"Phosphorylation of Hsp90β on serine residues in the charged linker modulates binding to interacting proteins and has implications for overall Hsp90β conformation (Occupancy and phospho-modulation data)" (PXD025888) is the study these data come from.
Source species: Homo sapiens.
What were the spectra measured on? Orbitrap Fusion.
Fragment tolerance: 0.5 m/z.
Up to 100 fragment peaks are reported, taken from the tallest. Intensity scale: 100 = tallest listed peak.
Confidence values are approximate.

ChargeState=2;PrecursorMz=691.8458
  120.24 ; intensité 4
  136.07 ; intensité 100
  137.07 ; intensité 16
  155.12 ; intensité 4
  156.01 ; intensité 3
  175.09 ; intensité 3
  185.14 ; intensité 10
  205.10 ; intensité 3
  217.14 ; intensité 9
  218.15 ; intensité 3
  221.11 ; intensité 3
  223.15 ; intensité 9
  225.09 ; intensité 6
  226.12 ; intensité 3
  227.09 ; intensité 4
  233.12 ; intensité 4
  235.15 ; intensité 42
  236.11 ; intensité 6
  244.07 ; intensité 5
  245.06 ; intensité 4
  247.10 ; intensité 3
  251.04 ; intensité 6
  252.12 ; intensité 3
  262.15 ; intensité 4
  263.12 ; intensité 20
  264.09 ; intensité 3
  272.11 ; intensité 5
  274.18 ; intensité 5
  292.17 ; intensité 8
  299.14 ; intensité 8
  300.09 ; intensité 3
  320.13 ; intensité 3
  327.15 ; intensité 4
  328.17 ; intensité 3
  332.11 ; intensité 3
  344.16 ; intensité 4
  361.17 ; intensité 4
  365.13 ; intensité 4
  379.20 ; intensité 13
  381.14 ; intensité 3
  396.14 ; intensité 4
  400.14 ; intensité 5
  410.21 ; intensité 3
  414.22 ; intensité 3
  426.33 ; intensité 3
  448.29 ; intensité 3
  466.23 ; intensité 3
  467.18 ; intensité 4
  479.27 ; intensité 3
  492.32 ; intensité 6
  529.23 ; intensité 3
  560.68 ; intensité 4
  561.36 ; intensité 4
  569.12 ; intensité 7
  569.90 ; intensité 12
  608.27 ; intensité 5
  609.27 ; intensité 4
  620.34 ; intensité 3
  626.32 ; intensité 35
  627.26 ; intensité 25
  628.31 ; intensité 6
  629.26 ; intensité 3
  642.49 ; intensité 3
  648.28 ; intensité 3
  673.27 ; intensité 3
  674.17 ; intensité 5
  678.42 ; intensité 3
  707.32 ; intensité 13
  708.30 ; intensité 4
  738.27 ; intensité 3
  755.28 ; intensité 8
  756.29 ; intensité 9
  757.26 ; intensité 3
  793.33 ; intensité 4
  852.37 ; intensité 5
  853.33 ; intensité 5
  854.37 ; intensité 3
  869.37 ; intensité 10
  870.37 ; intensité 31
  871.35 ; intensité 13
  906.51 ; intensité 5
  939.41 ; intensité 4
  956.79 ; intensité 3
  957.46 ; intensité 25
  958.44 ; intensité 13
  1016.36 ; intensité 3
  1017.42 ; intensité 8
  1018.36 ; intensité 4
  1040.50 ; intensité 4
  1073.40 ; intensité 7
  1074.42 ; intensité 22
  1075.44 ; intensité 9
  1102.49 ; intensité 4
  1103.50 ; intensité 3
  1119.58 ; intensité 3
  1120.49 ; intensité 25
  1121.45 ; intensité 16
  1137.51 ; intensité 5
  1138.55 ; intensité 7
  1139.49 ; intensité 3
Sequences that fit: {"VYYSYSQISHK[Label:13C(6)15N(2)]": 0.99}
Theoretical neutral mass: 1381.6758 Da
Explained intensity: 50%
Bond coverage: 9 of 10
Protein: Tuftelin-interacting protein 11 (TFIP11, Q9UBB9)
Position in protein: 278-288
Taxon: Homo sapiens
Fragment ions:
ion	m/z
imm Y	136.07
a2	235.15
y7	870.37
y9	1120.49
y8	957.46
b9-NH3	1074.42
b2	263.12
y9 isotope	1121.45
y3	379.20
y6	707.32
y8 isotope	958.44
y7 isotope	871.35
b9-NH3 isotope	1075.44
y2	292.17
b9-H2O	1073.40
y4	492.32
y2-H2O	274.18
y7-H2O	852.37
y3-H2O	361.17
y9-H2O	1102.49
y1	155.12
y8-H2O	939.41
y6 isotope	708.30
y5	620.34
a5	648.28